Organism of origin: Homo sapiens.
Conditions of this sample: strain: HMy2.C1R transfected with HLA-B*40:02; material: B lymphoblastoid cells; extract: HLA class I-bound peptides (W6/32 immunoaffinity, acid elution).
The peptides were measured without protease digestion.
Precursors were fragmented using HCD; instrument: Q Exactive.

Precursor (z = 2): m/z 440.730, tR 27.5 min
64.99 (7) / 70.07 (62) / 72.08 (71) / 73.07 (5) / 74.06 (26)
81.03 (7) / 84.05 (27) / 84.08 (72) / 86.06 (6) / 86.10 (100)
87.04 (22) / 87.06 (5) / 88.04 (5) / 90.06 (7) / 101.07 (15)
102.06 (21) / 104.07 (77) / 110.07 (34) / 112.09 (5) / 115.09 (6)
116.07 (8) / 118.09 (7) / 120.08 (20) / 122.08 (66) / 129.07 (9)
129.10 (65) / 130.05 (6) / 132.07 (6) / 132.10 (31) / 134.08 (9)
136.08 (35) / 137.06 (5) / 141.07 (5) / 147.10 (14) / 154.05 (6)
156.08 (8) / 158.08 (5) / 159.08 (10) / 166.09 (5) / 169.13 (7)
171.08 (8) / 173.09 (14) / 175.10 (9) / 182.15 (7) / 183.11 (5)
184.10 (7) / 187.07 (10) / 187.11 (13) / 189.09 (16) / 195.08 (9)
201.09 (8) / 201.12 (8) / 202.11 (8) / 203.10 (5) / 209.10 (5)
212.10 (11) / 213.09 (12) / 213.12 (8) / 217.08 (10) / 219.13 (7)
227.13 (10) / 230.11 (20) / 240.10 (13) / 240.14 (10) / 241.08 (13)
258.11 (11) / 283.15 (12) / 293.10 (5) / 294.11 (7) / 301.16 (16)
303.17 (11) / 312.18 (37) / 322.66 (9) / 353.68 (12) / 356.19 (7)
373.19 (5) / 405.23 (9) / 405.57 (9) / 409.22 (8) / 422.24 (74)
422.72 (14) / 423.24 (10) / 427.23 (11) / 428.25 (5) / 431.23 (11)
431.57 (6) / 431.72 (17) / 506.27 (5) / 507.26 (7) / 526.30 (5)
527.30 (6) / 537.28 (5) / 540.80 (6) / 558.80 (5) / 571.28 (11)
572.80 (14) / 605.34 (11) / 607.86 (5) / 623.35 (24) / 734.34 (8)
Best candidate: QEPVAHTV [very strong, 99%]
PTMs: none
Formula: C38H61N11O13
Theoretical neutral mass: 879.4450 Da
Explained intensity: 32%
Bond coverage: 6 of 7
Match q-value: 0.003
Protein: SAM and SH3 domain-containing protein 3 (SASH3, O75995)
Protein's organism: Homo sapiens
Residues whose order the peaks leave open: Q1-E2
Interpreted peaks: y1 = 118.09, y2 = 219.13, y3 = 356.19, y4 = 427.23, y5 = 526.30, y6 = 623.35, y6++ = 312.18, b2 = 258.11, y2-H2O = 201.12, y4-H2O = 409.22, y6-H2O = 605.34, y6-H2O++ = 303.17, b2-H2O = 240.10, b2-NH3 = 241.08, b5-H2O = 507.26, b6-H2O++ = 322.66, b7-H2O++ = 373.19, a1 = 101.07, a2 = 230.11, prec-H2O++ = 431.72, int(PVAH) = 405.23, int(PVAHT) = 506.27, immonium P = 70.07, immonium V = 72.08, immonium T = 74.06, immonium E-H2O = 84.05, immonium E = 102.06, immonium H = 110.07